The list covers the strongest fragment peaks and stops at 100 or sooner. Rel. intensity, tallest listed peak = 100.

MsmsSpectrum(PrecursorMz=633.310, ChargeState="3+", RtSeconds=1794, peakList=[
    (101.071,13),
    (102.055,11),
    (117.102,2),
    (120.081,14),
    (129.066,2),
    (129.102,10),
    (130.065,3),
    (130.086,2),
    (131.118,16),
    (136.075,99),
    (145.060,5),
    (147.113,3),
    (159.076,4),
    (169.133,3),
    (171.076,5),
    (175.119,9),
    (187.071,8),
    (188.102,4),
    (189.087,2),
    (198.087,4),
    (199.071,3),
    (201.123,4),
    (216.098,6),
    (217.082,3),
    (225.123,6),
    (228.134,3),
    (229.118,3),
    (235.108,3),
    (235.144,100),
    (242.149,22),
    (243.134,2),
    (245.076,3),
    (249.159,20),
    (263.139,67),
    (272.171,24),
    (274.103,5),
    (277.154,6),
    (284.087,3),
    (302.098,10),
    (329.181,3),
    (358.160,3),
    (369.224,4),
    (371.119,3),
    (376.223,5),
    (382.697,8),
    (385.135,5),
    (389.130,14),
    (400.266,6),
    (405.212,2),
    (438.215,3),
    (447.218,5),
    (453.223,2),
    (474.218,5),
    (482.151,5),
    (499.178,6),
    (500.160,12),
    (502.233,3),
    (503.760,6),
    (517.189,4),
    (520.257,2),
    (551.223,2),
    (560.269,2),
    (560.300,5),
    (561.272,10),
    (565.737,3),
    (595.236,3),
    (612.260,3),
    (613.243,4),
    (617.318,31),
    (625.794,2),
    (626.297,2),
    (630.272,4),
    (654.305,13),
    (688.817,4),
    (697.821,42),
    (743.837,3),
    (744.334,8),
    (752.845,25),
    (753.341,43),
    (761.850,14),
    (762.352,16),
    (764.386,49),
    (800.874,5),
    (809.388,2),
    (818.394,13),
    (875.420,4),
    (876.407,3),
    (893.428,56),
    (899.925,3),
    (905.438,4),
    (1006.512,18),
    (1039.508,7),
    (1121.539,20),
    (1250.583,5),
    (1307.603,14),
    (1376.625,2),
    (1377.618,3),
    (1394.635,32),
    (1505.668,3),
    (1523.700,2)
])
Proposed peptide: VYIQSGEDIEFGC[Carbamidomethyl]KPR (0.99)
Molecular formula: C83H128N22O27S; Protein's organism: Mus musculus; Measured neutral mass: 1896.908 Da; Order not shown by the fragments: none
Peak labels: 101.071 [imm(Q)]; 102.055 [imm(E)]; 120.081 [imm(F)]; 136.075 [imm(Y)]; 145.060 [internal-SG]; 159.076 [internal-GE-CO]; 175.119 [y1]; 187.071 [internal-GE]; 188.102 [internal-QS-CO]; 198.087 [internal-QS-H2O]; 201.123 [internal-DI-CO]; 216.098 [internal-QS]; 217.082 [internal-ED-CO]; 225.123 [internal-IE-H2O]; 229.118 [internal-DI]; 235.144 [a2]; 242.149 [internal-IQ]; 243.134 [internal-IE]; 245.076 [internal-ED]; 249.159 [internal-YI-CO]; 263.139 [b2]; 272.171 [y2]; 274.103 [internal-SGE]; 277.154 [internal-YI]; 284.087 [internal-GED-H2O]; 302.098 [internal-GED]; 329.181 [internal-IQS]; 358.160 [internal-EDI]; 376.223 [b3]; 382.697 [y6++]; 389.130 [internal-SGED]; 400.266 [y3]; 405.212 [internal-YIQ]; 438.215 [y7-H2O++]; 447.218 [y7++]; 503.760 [y8++]; 560.300 [y4]; 561.272 [y9++]; 617.318 [y5]; 625.794 [y10++]; 626.297 [y10++ iso1]; 654.305 [y11++]; 688.817 [y12-H2O++]; 697.821 [y12++]; 752.845 [y13-H2O++]; 753.341 [y13-NH3++]; 761.850 [y13++]; 762.352 [y13++ iso1]; 764.386 [y6]; 809.388 [y14-H2O++]; 818.394 [y14++]; 875.420 [y7-H2O]; 876.407 [y7-NH3]; 893.428 [y7]; 899.925 [y15++]; 1006.512 [y8]; 1121.539 [y9]; 1250.583 [y10]; 1307.603 [y11]; 1376.625 [y12-H2O]; 1377.618 [y12-NH3]; 1394.635 [y12]; 1505.668 [y13-NH3]

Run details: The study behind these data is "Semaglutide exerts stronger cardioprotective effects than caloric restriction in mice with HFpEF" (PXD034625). Species of origin: Mus musculus. Proteins from plasma digested with trypsin, peptides fractionated offline (Dionex Ultimate 3000), separated by Easy-nLC 1200 and measured on Orbitrap Exploris 480 or Q Exactive HF; DDA library runs, DIA for samples. The sample: material: blood plasma. enzyme=trypsin. Fragmentation type: HCD.